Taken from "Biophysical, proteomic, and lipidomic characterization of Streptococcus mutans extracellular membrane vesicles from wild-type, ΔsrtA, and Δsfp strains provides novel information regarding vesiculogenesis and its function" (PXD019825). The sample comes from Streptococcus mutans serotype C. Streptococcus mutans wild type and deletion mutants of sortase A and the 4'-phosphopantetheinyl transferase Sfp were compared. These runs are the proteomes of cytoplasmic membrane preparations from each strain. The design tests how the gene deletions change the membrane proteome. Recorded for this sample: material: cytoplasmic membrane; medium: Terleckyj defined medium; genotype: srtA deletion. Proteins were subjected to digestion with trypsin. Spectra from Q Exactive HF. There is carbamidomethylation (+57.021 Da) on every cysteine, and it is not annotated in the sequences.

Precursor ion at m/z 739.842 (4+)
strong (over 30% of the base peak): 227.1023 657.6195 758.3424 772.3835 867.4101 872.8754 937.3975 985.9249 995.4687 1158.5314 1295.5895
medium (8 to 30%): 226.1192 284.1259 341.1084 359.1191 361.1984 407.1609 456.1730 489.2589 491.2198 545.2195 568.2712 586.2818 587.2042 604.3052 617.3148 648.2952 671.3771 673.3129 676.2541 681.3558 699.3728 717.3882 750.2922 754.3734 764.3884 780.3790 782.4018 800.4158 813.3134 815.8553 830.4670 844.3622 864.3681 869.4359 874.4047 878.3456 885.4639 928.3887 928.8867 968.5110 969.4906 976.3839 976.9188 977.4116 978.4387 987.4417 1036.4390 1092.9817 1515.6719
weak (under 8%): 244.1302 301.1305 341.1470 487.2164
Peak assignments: y2 = 361.20 | y3 = 489.26 | y4 = 617.31 | y5 = 780.38 | y6 = 867.41 | y7 = 995.47 | y8 = 1158.53 | y9 = 1295.59 | y9++ = 648.30 | y11 = 1515.67 | y11++ = 758.34 | y12++ = 815.86 | y13++ = 844.36 | y14++ = 872.88 | y15++ = 937.40 | y16++ = 985.92 | y16+++ = 657.62 | y17++ = 1036.44 | y18++ = 1092.98 | b5 = 545.22 | b6 = 673.31 | b7 = 772.38 | b8 = 885.46 | y7-NH3 = 978.44 | y14-NH3++ = 864.37 | y15-H2O++ = 928.39 | y15-NH3++ = 928.89 | y16-H2O++ = 976.92 | y16-NH3++ = 977.41 | b7-H2O = 754.37 | b9-H2O = 968.51 | b9-NH3 = 969.49 | int(PE) = 227.10 | int(DK) = 244.13 | int(PEG) = 284.13 | int(YH) = 301.13 | int(END-H2O) = 341.11 | int(PEGG) = 341.15 | int(END) = 359.12 | int(PEGGD) = 456.17 | int(ENDK) = 487.22
Rank 1: SVENDKVLTPEGGDGYHYQSYQQWR (99%)
Modified residues: none; Chemical formula: C130H186N36O44; Matched intensity: 80%; Bonds covered: 18 of 24; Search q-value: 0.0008; Source protein: Levansucrase (ftf, P11701); Neutral mass: 2955.339 Da